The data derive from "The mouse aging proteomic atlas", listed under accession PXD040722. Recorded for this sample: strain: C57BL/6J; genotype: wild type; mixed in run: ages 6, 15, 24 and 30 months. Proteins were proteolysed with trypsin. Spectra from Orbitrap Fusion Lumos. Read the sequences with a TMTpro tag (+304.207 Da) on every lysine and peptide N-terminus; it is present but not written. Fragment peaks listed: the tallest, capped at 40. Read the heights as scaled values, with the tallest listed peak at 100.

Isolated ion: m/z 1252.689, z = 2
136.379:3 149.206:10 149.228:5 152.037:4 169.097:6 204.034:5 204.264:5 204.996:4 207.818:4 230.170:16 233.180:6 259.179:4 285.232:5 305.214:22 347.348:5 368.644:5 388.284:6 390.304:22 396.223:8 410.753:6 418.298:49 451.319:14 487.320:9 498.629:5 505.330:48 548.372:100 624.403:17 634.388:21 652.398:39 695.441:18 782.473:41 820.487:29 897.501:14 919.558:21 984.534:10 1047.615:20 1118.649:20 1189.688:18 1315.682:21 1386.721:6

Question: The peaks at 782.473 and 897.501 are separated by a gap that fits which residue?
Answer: The spacing comes out at 115.028. That corresponds to asparagine (N) with deamidation, residue mass 115.027.

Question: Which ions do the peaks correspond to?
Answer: y1 +K at 451.319 | y2 +P at 548.372 | y3 +F at 695.441 | y4 +S at 782.473 | y5 +N[Deamidated] at 897.501 | y6 +S at 984.534 | y9 +PSF at 1315.682 | y10 +A at 1386.721 | b1 +I at 418.298 | b2 +S at 505.330 | b3 +F at 652.398 | b5 +PA at 820.487 | b6 +V at 919.558 | b7 +Q at 1047.615 | b8 +A at 1118.649 | b9 +A at 1189.688 | b2-H2O at 487.320 | b3-H2O at 634.388 | a1 at 390.304 | a3 at 624.403 | internal PA at 169.097 | internal PAVQ at 396.223 | intact tag at 305.214

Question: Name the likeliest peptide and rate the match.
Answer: ISFPAVQAAPSFSN[Deamidated]SFPK
Estimated confidence: secure

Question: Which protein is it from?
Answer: Tryptophan--tRNA ligase, cytoplasmic (Wars1, P32921), residues 282 to 299.

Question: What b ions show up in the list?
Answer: b1, b2, b3, b5, b6, b7, b8 and b9.

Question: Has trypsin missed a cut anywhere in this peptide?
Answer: The peptide contains none.